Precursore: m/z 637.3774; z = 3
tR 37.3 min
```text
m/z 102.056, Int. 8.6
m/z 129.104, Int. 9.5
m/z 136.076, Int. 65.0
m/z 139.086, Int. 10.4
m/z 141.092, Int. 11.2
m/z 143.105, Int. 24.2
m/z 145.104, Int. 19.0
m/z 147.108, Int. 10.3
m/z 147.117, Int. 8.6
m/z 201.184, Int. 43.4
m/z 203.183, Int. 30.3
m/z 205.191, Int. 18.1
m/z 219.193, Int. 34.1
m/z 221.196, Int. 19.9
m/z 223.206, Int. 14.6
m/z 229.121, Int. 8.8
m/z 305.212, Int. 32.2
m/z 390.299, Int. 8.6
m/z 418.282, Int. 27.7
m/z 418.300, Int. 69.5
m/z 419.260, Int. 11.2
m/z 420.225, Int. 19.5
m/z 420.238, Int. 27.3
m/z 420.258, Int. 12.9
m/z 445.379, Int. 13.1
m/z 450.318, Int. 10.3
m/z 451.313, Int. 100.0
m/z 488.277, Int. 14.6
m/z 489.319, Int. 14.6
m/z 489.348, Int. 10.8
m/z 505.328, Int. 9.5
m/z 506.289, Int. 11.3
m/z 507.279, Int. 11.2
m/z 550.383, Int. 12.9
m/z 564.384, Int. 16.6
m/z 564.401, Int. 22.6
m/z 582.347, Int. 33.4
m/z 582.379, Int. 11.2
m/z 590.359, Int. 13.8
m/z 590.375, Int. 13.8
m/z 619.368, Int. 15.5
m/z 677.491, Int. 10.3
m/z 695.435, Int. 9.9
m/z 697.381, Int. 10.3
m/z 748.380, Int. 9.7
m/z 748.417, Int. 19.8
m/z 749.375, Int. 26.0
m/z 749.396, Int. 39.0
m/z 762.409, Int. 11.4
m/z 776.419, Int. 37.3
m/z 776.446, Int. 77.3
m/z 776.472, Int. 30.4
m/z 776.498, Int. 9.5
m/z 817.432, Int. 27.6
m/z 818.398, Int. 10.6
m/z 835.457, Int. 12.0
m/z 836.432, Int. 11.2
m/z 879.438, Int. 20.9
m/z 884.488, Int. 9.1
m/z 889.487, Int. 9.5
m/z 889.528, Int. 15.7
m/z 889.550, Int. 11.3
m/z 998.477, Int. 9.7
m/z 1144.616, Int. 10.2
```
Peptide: [iTRAQ8plex]-IATADIEGSALLK[iTRAQ8plex] (very high)
PTMs: an iTRAQ 8-plex tag on the N-terminus and an iTRAQ 8-plex tag on K13; Elemental formula: C71[13C]14H148N20[15N]2O26; Precursor mass error: -12.6 ppm; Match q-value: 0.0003; Source protein: Oxidation resistance protein 1 (OXR1, A0ABI7WIA0); Measured neutral mass: 1909.110 Da
Marked peaks:
- 451.313: y1
- 776.446: b5
- 418.300: b1
- 305.212: tag ion
- 418.282: y5++
- 564.401: y2
- 889.528: b6
- 590.375: b3
- 677.491: y3
- 1144.616: b9-H2O
- 390.299: a1
- 102.056: imm E

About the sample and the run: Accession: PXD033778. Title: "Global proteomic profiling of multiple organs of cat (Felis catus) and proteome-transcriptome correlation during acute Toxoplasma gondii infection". Taxon: Felis catus. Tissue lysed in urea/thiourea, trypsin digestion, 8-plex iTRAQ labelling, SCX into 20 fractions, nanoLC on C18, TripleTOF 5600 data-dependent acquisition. Conditions of this sample: time: 7 days post-infection. Protein digestion was performed with trypsin. The peptides were measured on TripleTOF 5600.